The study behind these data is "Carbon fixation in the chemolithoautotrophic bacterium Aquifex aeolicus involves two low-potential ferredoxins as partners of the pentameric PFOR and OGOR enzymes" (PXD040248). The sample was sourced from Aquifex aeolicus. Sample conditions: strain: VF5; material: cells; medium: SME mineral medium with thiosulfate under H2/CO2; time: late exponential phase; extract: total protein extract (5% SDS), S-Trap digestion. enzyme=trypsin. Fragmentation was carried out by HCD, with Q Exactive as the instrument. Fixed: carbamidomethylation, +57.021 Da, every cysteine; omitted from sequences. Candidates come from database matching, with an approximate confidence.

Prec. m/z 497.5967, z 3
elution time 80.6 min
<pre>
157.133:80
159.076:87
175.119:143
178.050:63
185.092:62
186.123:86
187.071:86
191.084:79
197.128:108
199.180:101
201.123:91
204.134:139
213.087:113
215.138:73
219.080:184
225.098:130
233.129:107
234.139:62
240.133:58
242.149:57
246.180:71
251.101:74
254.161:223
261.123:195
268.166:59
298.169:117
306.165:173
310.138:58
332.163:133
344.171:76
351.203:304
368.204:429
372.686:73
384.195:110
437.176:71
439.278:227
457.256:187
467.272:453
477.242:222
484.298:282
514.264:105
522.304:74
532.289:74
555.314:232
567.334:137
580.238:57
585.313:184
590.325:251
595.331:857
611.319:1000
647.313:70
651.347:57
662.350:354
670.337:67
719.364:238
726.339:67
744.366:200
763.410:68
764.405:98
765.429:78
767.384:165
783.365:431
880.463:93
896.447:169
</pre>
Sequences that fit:
  RPNVQIGDPYFGK [high]
Mods: none | Molecular formula: C68H103N19O19 | Calculated monoisotopic mass: 1489.7678 Da | Error: +0.3 ppm | Matched intensity: 54% | Protein match: Phosphoribosylformylglycinamidine synthase subunit PurL (purL, O67691) | Protein's organism: Aquifex aeolicus | Neutral mass: 1489.768 Da
Fragment ions:
y(2): 204.134
y(3): 351.203
y(4): 514.264
y(5): 611.319
y(5) 2+: 306.165
y(6): 726.339
y(7): 783.365
y(8): 896.447
b(2): 254.161
b(3): 368.204
b(4): 467.272
b(4) 2+: 234.139
b(5): 595.331
b(5) 2+: 298.169
b(7): 765.429
b(8): 880.463
y(2)-H2O: 186.123
a(4): 439.278
a(5): 567.334
DP-CO internal: 185.092
DP internal: 213.087
PY-CO internal: 233.129
QI internal: 242.149
PY internal: 261.123